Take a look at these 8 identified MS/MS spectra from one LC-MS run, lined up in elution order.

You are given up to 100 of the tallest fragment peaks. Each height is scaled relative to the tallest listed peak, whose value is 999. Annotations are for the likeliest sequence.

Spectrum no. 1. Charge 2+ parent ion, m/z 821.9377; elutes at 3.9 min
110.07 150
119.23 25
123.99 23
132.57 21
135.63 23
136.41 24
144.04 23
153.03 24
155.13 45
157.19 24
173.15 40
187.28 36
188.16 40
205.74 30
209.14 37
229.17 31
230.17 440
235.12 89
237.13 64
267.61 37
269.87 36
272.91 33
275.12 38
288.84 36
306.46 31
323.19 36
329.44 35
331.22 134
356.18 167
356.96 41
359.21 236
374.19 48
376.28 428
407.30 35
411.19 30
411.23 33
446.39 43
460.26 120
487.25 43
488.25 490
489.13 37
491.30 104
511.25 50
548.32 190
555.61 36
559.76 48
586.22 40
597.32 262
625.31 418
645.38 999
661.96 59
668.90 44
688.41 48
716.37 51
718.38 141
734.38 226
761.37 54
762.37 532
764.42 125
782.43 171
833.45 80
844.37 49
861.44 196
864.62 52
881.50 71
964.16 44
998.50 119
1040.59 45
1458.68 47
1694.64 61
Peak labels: 376.28 = y1 | 491.30 = y2 | 548.32 = y3 | 645.38 = y4 | 782.43 = y5 | 881.50 = y6 | 359.21 = b1 | 488.25 = b2 | 625.31 = b3 | 762.37 = b4 | 861.44 = b5 | 998.50 = b6 | 764.42 = y5-H2O | 331.22 = a1 | 460.26 = a2 | 597.32 = a3 | 734.38 = a4 | 833.45 = a5 | 209.14 = int HV-CO | 235.12 = int HP | 237.13 = int HV | 275.12 = int HH | 374.19 = int HHV | 511.25 = int HHVH | 110.07 = immonium H | 230.17 = tag ion
Matches: {"[TMT6plex]-EEHHVHPGDK[TMT6plex]": "confident"}

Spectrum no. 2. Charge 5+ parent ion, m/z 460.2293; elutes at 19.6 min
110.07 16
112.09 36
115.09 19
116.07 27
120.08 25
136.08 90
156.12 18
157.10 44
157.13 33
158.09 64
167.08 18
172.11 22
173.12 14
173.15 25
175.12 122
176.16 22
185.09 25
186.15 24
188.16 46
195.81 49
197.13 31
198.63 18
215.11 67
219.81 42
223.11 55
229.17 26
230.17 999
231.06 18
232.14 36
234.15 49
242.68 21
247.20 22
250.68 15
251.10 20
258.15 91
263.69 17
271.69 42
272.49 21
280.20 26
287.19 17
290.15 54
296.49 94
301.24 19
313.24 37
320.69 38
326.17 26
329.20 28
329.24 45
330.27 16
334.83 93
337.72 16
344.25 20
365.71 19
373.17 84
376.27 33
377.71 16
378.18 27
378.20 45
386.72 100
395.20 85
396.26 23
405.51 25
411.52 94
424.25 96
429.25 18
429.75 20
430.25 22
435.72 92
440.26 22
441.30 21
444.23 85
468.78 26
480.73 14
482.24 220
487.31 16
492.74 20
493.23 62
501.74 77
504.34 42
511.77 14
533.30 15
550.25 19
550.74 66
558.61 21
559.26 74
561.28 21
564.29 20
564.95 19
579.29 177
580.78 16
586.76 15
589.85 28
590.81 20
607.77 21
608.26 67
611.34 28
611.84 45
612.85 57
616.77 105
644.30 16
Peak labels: 175.12 = y1 | 232.14 = y2 | 395.20 = y3 | 482.24 = y4 | 579.29 = y5 | 290.15 = y5^2 | 468.78 = y6^2 | 533.30 = y7^2 | 590.81 = y8^2 | 271.69 = b2^2 | 329.20 = b3^2 | 219.81 = b3^3 | 386.72 = b4^2 | 258.15 = b4^3 | 444.23 = b5^2 | 296.49 = b5^3 | 501.74 = b6^2 | 334.83 = b6^3 | 559.26 = b7^2 | 373.17 = b7^3 | 616.77 = b8^2 | 411.52 = b8^3 | 158.09 = y1-NH3 | 215.11 = y2-NH3 | 378.18 = y3-NH3 | 561.28 = y5-H2O | 320.69 = b3-NH3^2 | 377.71 = b4-H2O^2 | 378.20 = b4-NH3^2 | 435.72 = b5-NH3^2 | 492.74 = b6-H2O^2 | 493.23 = b6-NH3^2 | 550.25 = b7-H2O^2 | 550.74 = b7-NH3^2 | 607.77 = b8-H2O^2 | 608.26 = b8-NH3^2 | 157.10 = int PS-CO | 167.08 = int PS-H2O | 185.09 = int PS | 223.11 = int SY-CO | 231.06 = int DD | 251.10 = int SY | 487.31 = int EK[TMT6plex] | 112.09 = immonium R-NH3 | 136.08 = immonium Y | 230.17 = tag ion
Matches: {"[TMT6plex]-RRDDDDDDEK[TMT6plex]PSYGR": "confident"}

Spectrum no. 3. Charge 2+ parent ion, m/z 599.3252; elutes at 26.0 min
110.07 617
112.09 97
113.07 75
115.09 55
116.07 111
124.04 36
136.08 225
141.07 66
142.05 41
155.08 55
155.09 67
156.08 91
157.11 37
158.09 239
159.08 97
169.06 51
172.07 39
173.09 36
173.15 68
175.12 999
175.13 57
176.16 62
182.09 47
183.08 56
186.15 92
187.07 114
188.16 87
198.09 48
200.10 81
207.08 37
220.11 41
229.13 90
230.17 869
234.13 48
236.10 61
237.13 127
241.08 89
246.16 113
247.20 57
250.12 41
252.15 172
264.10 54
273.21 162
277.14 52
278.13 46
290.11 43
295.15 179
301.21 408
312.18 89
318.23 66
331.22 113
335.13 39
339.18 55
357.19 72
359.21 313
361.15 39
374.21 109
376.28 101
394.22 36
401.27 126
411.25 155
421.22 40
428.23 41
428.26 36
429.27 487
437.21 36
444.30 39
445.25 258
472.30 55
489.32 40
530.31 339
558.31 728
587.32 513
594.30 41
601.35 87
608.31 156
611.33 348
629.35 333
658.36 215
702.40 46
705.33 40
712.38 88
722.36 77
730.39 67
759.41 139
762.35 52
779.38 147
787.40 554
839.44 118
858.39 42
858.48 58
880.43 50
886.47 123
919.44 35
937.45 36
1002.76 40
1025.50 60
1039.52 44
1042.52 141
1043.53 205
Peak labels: 175.12 = y1 | 312.18 = y2 | 411.25 = y3 | 611.33 = y5 | 839.44 = y7 | 359.21 = b1 | 472.30 = b2 | 587.32 = b3 | 658.36 = b4 | 787.40 = b5 | 886.47 = b6 | 157.11 = y1-H2O | 158.09 = y1-NH3 | 295.15 = y2-NH3 | 394.22 = y3-NH3 | 594.30 = y5-NH3 | 331.22 = a1 | 444.30 = a2 | 759.41 = a5 | 858.48 = a6 | 437.21 = int AEVH | 110.07 = immonium H | 112.09 = immonium R-NH3 | 230.17 = tag ion
Matches: {"[TMT6plex]-ELDAEVHR": "confident"}

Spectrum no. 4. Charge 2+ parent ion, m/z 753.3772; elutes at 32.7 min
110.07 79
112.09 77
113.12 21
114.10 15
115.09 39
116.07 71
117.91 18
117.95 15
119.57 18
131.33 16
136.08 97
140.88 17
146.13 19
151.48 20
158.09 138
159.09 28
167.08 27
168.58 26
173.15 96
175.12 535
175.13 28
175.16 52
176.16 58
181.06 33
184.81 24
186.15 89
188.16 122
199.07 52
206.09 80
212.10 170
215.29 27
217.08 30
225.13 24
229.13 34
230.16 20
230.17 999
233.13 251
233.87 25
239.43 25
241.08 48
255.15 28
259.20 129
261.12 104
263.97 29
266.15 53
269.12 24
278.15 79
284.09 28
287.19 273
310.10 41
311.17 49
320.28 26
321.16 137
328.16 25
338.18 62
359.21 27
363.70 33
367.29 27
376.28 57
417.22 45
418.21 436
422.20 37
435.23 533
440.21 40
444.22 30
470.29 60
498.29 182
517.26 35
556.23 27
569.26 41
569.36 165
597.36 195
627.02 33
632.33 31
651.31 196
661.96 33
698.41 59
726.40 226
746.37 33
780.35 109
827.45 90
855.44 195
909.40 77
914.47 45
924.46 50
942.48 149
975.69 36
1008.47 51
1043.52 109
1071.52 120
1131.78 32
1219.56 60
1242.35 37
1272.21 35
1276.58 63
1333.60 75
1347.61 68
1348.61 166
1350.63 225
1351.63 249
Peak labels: 175.12 = y1 | 338.18 = y2 | 435.23 = y3 | 651.31 = y5 | 780.35 = y6 | 909.40 = y7 | 1008.47 = y8 | 1219.56 = y10 | 287.19 = b1 | 498.29 = b3 | 597.36 = b4 | 726.40 = b5 | 855.44 = b6 | 942.48 = b7 | 1071.52 = b8 | 158.09 = y1-NH3 | 321.16 = y2-NH3 | 417.22 = y3-H2O | 418.21 = y3-NH3 | 924.46 = b7-H2O | 259.20 = a1 | 470.29 = a3 | 569.36 = a4 | 698.41 = a5 | 827.45 = a6 | 914.47 = a7 | 1043.52 = a8 | 199.07 = int ES-H2O | 212.10 = int PN | 217.08 = int ES | 233.13 = int PY-CO | 261.12 = int PY | 311.17 = int PNV | 440.21 = int PNVE | 569.26 = int PNVEE | 112.09 = immonium R-NH3 | 136.08 = immonium Y | 230.17 = tag ion
Matches: {"[TMT6plex]-GPNVEESEPYR": "confident"}

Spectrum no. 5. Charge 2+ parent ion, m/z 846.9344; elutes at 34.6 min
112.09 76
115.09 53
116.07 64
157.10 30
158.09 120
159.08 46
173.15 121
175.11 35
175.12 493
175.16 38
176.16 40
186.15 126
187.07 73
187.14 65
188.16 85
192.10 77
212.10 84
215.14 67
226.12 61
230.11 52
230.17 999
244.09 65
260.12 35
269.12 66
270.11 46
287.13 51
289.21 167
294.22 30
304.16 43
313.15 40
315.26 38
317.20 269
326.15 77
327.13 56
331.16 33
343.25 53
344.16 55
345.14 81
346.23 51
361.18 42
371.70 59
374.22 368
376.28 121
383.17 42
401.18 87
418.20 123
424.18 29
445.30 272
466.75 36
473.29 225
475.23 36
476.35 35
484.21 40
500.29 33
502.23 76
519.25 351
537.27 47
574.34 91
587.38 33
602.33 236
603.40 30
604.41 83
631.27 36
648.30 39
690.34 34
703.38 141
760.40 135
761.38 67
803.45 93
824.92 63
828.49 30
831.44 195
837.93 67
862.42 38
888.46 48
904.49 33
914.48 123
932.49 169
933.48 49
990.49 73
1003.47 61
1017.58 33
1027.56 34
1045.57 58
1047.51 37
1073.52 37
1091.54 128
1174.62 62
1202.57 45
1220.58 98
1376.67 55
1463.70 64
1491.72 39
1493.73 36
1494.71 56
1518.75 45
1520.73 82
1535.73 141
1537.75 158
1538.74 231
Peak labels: 175.12 = y1 | 304.16 = y2 | 361.18 = y3 | 418.20 = y4 | 519.25 = y5 | 648.30 = y6 | 761.38 = y7 | 862.42 = y8 | 990.49 = y10 | 1091.54 = y11 | 1220.58 = y12 | 1376.67 = y14 | 317.20 = b1 | 374.22 = b2 | 473.29 = b3 | 602.33 = b4 | 703.38 = b5 | 760.40 = b6 | 831.44 = b7 | 932.49 = b8 | 1045.57 = b9 | 1174.62 = b10 | 1518.75 = b14 | 158.09 = y1-NH3 | 287.13 = y2-NH3 | 344.16 = y3-NH3 | 401.18 = y4-NH3 | 502.23 = y5-NH3 | 631.27 = y6-NH3 | 1073.52 = y11-H2O | 537.27 = y11-H2O^2 | 1202.57 = y12-H2O | 914.48 = b8-H2O | 1027.56 = b9-H2O | 289.21 = a1 | 346.23 = a2 | 445.30 = a3 | 574.34 = a4 | 803.45 = a7 | 904.49 = a8 | 1017.58 = a9 | 837.93 = precursor-H2O^2 | 157.10 = int GV | 159.08 = int TG | 187.07 = int GE | 187.14 = int TL-CO | 212.10 = int TGA-H2O | 215.14 = int TL | 230.11 = int TGA | 244.09 = int GGE | 331.16 = int TGAT | 345.14 = int ETGG | 112.09 = immonium R-NH3 | 230.17 = tag ion
Matches: {"[TMT6plex]-SGVETGATLETGGER": "confident"}

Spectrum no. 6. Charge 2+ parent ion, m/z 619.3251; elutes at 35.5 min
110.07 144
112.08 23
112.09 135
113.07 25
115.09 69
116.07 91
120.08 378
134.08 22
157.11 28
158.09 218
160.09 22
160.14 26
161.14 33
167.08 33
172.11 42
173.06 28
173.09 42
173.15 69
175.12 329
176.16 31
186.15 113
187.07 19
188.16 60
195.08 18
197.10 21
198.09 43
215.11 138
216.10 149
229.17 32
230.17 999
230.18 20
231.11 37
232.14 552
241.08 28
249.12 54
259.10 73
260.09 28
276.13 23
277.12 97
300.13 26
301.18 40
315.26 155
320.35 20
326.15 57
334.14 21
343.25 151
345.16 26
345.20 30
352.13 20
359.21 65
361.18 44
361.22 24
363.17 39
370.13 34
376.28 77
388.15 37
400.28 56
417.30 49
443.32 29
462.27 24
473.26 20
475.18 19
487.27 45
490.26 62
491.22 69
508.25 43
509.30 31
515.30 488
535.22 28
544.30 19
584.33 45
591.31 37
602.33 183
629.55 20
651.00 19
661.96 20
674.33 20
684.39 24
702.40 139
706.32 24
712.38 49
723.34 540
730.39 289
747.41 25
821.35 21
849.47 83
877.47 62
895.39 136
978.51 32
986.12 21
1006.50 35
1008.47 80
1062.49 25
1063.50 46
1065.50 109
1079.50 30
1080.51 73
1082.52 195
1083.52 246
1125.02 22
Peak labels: 175.12 = y1 | 232.14 = y2 | 361.18 = y3 | 508.25 = y4 | 723.34 = y6 | 895.39 = y8 | 343.25 = b1 | 400.28 = b2 | 515.30 = b3 | 602.33 = b4 | 730.39 = b5 | 877.47 = b6 | 1006.50 = b7 | 157.11 = y1-H2O | 158.09 = y1-NH3 | 215.11 = y2-NH3 | 491.22 = y4-NH3 | 706.32 = y6-NH3 | 821.35 = y7-NH3 | 584.33 = b4-H2O | 712.38 = b5-H2O | 315.26 = a1 | 702.40 = a5 | 849.47 = a6 | 978.51 = a7 | 173.06 = int GD | 187.07 = int EG | 198.09 = int SQ-H2O | 216.10 = int SQ | 249.12 = int FE-CO | 260.09 = int GDS | 276.13 = int QF | 277.12 = int FE | 334.14 = int FEG | 345.16 = int SQF-H2O | 363.17 = int SQF | 388.15 = int GDSQ | 112.09 = immonium R-NH3 | 120.08 = immonium F | 230.17 = tag ion
Matches: {"[TMT6plex]-IGDSQFEGR": "confident"}

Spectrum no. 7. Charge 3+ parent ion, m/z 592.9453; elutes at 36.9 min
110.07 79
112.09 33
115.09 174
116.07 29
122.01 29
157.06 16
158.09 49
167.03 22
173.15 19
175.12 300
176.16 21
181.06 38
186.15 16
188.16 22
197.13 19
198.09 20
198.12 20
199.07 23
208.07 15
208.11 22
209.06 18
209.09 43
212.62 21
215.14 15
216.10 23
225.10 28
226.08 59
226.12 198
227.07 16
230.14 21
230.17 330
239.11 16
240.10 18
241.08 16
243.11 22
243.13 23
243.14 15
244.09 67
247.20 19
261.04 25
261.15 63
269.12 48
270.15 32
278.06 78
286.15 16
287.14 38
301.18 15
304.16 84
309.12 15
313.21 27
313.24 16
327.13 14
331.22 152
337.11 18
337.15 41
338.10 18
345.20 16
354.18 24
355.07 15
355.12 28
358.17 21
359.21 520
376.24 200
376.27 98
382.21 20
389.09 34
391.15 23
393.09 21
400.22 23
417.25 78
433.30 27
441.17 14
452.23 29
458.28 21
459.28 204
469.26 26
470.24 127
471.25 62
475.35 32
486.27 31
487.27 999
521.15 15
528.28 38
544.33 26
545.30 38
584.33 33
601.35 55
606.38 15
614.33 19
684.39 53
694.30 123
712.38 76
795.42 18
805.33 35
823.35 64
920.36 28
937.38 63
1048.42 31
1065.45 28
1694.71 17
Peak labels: 175.12 = y1 | 304.16 = y2 | 417.25 = y3 | 545.30 = y4 | 694.30 = y5 | 823.35 = y6 | 937.38 = y7 | 1065.45 = y8 | 359.21 = b1 | 487.27 = b2 | 584.33 = b3 | 712.38 = b4 | 158.09 = y1-NH3 | 286.15 = y2-H2O | 287.14 = y2-NH3 | 400.22 = y3-NH3 | 528.28 = y4-NH3 | 805.33 = y6-H2O | 920.36 = y7-NH3 | 1048.42 = y8-NH3 | 469.26 = b2-H2O | 470.24 = b2-NH3 | 331.22 = a1 | 459.28 = a2 | 684.39 = a4 | 198.12 = int QP-CO | 215.14 = int LE-CO | 216.10 = int NE-CO | 226.08 = int NE-H2O | 226.12 = int QP | 243.11 = int QN | 243.13 = int LE | 244.09 = int NE | 278.06 = int C[+45.9877]Q | 354.18 = int QPQ | 391.15 = int C[+45.9877]QL | 393.09 = int NEC[+45.9877] | 521.15 = int QNEC[+45.9877] | 112.09 = immonium R-NH3 | 230.17 = tag ion
Matches: {"[+229.1629]-EQPQQNEC[+45.9877]QLER": "probable"}

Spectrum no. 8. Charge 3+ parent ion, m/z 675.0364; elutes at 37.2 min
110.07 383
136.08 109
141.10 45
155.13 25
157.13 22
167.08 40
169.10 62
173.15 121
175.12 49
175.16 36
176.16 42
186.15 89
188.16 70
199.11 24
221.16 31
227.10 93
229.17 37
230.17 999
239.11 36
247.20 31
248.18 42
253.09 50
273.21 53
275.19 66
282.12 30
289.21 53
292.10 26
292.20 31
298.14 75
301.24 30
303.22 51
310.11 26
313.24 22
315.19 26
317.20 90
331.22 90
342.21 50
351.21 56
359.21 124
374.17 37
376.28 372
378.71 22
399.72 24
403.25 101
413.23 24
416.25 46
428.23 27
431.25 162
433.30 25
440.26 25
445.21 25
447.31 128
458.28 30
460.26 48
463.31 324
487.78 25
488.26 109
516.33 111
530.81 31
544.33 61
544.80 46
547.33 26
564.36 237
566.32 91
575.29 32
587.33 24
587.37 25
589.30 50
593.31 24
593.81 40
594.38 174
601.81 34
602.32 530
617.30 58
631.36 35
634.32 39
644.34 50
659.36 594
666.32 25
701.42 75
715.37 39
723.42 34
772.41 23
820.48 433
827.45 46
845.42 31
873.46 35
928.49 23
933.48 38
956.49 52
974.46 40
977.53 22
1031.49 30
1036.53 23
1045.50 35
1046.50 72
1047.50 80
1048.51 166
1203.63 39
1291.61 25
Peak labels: 376.28 = y1 | 447.31 = y2 | 594.38 = y3 | 723.42 = y4 | 820.48 = y5 | 359.21 = b1 | 488.26 = b2 | 617.30 = b3 | 487.78 = b4^2 | 544.80 = b5^2 | 1203.63 = b6 | 602.32 = b6^2 | 715.37 = b8^2 | 593.31 = b6-H2O^2 | 593.81 = b6-NH3^2 | 331.22 = a1 | 460.26 = a2 | 589.30 = a3 | 374.17 = int PEF | 445.21 = int PEFA | 587.33 = int K[TMT6plex]ND | 230.17 = tag ion
Matches: {"[TMT6plex]-EEEK[TMT6plex]NDPEFAK[TMT6plex]": "confident"}

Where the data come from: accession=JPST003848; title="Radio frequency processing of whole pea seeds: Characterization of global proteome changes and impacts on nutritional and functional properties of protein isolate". The sample is from Lathyrus oleraceus subsp. oleraceus. The sample: material: seed protein isolate. Peptides were produced with trypsin as the protease. Spectra from Q Exactive, fragmentation method HCD.